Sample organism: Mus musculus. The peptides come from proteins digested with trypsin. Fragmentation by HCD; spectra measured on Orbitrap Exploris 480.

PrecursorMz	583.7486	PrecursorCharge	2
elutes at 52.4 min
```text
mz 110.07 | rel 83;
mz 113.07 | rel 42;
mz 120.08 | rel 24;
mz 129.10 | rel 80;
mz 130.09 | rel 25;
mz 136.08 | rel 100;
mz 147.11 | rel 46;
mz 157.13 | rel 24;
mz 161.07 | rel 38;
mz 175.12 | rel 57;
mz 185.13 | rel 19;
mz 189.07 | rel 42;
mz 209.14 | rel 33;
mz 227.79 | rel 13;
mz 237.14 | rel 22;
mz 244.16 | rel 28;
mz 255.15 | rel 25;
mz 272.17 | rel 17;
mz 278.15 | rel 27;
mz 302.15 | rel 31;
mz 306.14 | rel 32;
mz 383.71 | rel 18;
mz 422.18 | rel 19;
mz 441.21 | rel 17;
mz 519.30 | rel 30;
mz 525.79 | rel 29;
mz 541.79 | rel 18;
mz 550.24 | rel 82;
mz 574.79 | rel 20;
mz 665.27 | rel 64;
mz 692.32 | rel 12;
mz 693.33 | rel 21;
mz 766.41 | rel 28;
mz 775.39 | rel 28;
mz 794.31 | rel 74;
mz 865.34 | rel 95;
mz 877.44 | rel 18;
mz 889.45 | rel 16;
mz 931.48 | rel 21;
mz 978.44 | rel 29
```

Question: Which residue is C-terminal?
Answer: Arginine, R.

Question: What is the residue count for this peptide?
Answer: Residues: 11.

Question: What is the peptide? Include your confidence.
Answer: GMLAEDGASC[+57.0215]R
Estimated confidence: 99%

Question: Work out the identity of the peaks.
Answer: {"y1": 175.12, "y3": 422.18, "y5": 550.24, "y6": 665.27, "y7": 794.31, "y8": 865.34, "y9": 978.44, "b2": 189.07, "b3": 302.15, "a2": 161.07}

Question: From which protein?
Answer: Prolow-density lipoprotein receptor-related protein 1 (Lrp1, Q91ZX7), residues 2186 to 2196.

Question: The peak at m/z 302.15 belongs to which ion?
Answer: m/z 302.15 is assigned as b3, that is, the first 3 residues (GML), charge 1+.